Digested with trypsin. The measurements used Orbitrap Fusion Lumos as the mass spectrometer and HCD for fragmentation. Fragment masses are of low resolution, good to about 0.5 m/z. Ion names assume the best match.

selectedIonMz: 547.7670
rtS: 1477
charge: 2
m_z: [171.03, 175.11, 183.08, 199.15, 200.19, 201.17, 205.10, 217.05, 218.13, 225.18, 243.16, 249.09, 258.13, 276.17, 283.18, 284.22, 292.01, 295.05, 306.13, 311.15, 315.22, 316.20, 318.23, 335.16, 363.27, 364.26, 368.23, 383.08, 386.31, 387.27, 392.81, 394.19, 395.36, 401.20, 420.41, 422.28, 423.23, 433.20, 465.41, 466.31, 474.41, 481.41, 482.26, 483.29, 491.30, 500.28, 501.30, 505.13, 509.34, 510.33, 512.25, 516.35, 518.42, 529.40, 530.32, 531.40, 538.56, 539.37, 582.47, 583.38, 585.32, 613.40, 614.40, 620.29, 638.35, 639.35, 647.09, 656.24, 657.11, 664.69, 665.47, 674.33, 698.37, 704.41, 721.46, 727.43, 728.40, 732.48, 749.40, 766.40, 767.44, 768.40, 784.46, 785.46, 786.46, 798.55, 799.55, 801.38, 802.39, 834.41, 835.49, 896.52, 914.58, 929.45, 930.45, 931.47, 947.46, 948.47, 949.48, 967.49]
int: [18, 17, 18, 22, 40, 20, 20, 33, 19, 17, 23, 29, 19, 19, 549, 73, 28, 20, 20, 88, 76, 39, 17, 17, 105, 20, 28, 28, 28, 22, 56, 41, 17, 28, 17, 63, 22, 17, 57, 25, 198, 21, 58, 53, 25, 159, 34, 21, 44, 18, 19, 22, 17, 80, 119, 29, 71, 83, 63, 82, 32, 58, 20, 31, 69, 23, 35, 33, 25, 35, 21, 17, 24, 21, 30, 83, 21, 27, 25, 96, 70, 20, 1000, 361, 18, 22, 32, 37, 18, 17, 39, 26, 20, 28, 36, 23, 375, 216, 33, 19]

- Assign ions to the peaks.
  m/z 363.27: y3 +SEK
m/z 500.28: y4 +H
m/z 613.40: y5 +L
m/z 727.43: y6 +N
m/z 784.46: y7 +G
m/z 947.46: y8 +Y
m/z 474.41: y8(2+)
m/z 311.15: b2 +FY
m/z 368.23: b3 +G
m/z 732.48: b6 +NLH
m/z 766.40: y7-18
m/z 801.38: b7-18
m/z 283.18: a2
m/z 704.41: a6
m/z 364.26: y3+i
m/z 501.30: y4+i
m/z 614.40: y5+i
m/z 728.40: y6+i
m/z 785.46: y7+i

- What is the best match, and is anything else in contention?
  {"FYGNLHSEK": "near certain, 99%"}

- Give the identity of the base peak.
  m/z 784.46, ion y7, the last 7 residues (GNLHSEK), charge 1+.

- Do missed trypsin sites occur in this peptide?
  Zero missed sites.